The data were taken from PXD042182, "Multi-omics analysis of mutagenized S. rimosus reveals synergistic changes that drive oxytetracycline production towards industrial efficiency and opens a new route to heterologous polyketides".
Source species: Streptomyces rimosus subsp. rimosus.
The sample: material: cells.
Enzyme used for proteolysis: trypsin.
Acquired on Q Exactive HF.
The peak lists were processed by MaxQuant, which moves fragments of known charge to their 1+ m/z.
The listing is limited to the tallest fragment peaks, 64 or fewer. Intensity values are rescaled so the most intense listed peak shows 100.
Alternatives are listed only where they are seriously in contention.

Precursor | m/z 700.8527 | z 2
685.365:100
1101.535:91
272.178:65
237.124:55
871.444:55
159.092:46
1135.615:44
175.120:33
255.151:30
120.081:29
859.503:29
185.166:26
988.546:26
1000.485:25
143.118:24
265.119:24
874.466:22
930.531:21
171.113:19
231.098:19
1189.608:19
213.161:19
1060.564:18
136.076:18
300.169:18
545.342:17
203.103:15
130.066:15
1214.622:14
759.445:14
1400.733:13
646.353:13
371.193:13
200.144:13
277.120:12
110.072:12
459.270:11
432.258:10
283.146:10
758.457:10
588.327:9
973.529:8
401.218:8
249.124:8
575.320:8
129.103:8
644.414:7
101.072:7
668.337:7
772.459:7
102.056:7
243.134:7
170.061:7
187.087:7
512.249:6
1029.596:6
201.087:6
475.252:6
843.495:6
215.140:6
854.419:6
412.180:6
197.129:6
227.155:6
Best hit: WLTEWPEQGVR - 99%
Calculated monoisotopic mass: 1399.6884 Da; Matched intensity: 41%; Bond coverage: 7 of 10; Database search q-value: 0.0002; Organism: Streptomyces rimosus
Assignments:
- 101.072: immonium Q
- 102.056: immonium E
- 159.092: immonium W
- 175.120: y1
- 272.178: a2
- 300.169: b2
- 401.218: b3
- 459.270: y4
- 512.249: b4-H2O
- 668.337: y6-NH3
- 685.365: y6
- 854.419: y7-NH3
- 871.444: y7
- 1000.485: y8
- 1101.535: y9
- 1214.622: y10